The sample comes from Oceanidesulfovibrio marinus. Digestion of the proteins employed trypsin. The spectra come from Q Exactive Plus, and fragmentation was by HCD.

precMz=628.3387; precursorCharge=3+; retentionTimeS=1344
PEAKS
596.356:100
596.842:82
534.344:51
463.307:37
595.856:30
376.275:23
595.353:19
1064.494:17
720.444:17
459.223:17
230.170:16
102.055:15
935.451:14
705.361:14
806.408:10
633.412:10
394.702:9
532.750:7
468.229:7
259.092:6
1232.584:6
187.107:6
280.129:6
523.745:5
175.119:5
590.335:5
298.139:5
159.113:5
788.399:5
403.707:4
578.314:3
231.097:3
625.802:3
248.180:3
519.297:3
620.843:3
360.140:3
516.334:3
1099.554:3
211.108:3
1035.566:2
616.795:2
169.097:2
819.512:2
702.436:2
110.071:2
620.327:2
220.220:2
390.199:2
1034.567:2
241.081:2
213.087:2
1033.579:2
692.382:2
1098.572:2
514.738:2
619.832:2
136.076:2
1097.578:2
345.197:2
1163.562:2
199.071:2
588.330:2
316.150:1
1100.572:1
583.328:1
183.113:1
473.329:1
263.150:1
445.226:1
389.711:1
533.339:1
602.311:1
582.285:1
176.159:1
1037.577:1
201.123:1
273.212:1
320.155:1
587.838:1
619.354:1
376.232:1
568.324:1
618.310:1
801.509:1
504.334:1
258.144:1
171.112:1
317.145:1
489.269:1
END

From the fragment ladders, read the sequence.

The neutral mass calculated from the precursor m/z 628.3387 and charge 3+ is 1881.994 Da.

The y series is read from the C-terminus and starts from water plus a proton (19.018):
y1 376.275: +357.257 = K(+229.16)
y2 463.307: +87.032 = S
y3 534.344: +71.037 = A
y4 633.412: +99.068 = V
y5 720.444: +87.032 = S
y6 819.512: +99.068 = V
End of the y ladder to MH+: 1063.49 = a gap (residues unknown)

b series, N-terminal residue first, counted from a proton (1.007):
b(n) 519.297: +518.290 = a gap (residues unknown)
b(n) 590.335: +71.038 = A
b(n) 705.361: +115.026 = D
b(n) 806.408: +101.047 = T
b(n) 935.451: +129.043 = E
b(n) 1064.494: +129.043 = E
b(n) 1163.562: +99.068 = V

So far the sequence reads {518.290}ADTEEVSVASK(tmt), with masses in place of the unread parts.

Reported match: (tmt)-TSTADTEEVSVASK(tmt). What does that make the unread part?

Gap 518.290 -> (tmt)-TST (518.290)
Calculated mass 1881.994 Da; observed 1881.994 Da.

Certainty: almost certain
Fragment assignments: 102.055 -> immonium E; 230.170 -> cleaved tag; 258.144 -> internal SVA; 298.139 -> internal EVS-H2O; 316.150 -> internal EVS; 360.140 -> internal TEE; 376.275 -> y1; 463.307 -> y2; 516.334 -> y3-H2O; 519.297 -> b3; 534.344 -> y3; 590.335 -> b4; 633.412 -> y4; 702.436 -> y5-H2O; 705.361 -> b5; 720.444 -> y5; 788.399 -> b6-H2O; 801.509 -> y6-H2O; 806.408 -> b6; 819.512 -> y6; 935.451 -> b7; 1064.494 -> b8; 1163.562 -> b9; 1232.584 -> b10-H2O